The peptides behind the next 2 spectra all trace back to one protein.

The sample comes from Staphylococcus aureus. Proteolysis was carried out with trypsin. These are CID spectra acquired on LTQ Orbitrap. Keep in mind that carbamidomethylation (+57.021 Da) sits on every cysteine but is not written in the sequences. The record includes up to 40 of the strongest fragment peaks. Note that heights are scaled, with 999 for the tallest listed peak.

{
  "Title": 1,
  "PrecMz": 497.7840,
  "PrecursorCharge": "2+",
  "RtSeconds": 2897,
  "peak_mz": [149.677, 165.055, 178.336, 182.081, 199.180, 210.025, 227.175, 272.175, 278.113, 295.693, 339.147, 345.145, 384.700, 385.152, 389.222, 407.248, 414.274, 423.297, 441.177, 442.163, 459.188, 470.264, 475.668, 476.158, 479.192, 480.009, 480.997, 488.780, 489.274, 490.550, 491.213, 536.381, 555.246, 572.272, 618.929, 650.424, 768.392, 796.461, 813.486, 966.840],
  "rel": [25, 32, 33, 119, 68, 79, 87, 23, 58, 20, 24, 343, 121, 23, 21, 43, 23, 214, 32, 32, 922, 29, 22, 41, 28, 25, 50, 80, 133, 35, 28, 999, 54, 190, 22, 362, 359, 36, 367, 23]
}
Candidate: LLPVINYY
ID confidence: confident, 99%
Runners-up: nothing close
Interpreted peaks: 536.381 [b5] | 459.188 [y3] | 813.486 [b7] | 650.424 [b6] | 768.392 [y6] | 345.145 [y2] | 423.297 [b4] | 572.272 [y4] | 489.274 [precursor-NH3²⁺] | 182.081 [y1] | 227.175 [b2] | 488.780 [precursor-H2O²⁺] | 199.180 [a2] | 278.113 [int NY] | 555.246 [y4-NH3] | 796.461 [b7-NH3] | 441.177 [y3-H2O] | 442.163 [y3-NH3]

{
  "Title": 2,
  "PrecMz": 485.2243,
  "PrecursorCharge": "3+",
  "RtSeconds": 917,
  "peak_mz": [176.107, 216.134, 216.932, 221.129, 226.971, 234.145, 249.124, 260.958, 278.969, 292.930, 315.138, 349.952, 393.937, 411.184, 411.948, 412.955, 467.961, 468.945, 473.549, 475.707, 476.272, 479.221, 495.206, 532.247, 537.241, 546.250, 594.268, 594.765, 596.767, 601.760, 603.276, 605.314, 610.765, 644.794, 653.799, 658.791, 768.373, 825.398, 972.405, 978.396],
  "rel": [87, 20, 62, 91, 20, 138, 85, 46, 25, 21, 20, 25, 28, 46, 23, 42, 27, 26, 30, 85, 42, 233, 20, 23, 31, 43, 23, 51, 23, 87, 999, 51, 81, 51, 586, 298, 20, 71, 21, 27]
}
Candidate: FTNEHGYEIESK
ID confidence: confident, 99%
Runners-up: nothing close
Interpreted peaks: 603.276 [y10²⁺] | 653.799 [y11²⁺] | 479.221 [precursor-H2O³⁺] | 234.145 [y2] | 221.129 [a2] | 601.760 [b10-H2O²⁺] | 249.124 [b2] | 610.765 [b10²⁺] | 825.398 [y7] | 644.794 [y11-H2O²⁺] | 605.314 [y5] | 594.765 [y10-NH3²⁺] | 476.272 [y4] | 537.241 [b9-H2O²⁺] | 978.396 [b8] | 594.268 [y10-H2O²⁺] | 315.138 [b5²⁺] | 768.373 [y6] | 216.134 [y2-H2O]

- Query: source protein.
  Transcriptional regulator CtsR (ctsR, Q99W81).

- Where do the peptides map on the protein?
  FTNEHGYEIESK (50-61), LLPVINYY (146-153).

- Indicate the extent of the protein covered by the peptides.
  Covered: 20 of 153 residues = 13%.